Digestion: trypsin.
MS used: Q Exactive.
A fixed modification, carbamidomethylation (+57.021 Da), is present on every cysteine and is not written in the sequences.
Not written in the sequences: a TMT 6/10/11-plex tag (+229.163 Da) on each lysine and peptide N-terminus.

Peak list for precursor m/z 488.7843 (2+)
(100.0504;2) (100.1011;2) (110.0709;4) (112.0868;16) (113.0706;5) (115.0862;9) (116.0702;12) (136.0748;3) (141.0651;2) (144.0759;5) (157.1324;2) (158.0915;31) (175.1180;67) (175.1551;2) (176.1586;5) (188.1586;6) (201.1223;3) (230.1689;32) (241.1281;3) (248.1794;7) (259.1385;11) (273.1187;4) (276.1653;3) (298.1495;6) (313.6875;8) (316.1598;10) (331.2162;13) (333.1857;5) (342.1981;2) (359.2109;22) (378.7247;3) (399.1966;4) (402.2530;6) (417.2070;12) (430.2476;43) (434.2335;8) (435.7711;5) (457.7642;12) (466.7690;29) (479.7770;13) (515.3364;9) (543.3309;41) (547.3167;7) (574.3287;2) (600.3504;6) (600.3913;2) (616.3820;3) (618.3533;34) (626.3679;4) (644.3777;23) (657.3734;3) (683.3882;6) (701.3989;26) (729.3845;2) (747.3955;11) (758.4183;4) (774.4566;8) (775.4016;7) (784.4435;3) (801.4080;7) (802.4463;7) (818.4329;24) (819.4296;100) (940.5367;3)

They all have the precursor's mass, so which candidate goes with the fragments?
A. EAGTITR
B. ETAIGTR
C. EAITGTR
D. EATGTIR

Choice C (EAITGTR).

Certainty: 99%
What each peak is: 175.1180 is y1+, 430.2476 is b2+, 543.3309 is b3+, 618.3533 is y6+, 230.1689 is cleaved tag, 158.0915 is y1-NH3+, 701.3989 is b5+, 644.3777 is b4+, 359.2109 is b1+, 112.0868 is imm. R-NH3, 331.2162 is a1+, 479.7770 is precursor-H2O++, 417.2070 is y4-NH3+, 259.1385 is y2-NH3+, 316.1598 is y3-NH3+, 515.3364 is a3+, 434.2335 is y4+, 774.4566 is a6+, 802.4463 is b6+, 547.3167 is y5+, 402.2530 is a2+, 683.3882 is b5-H2O+, 333.1857 is y3+, 626.3679 is b4-H2O+, 276.1653 is y2+, 616.3820 is a4+, 784.4435 is b6-H2O+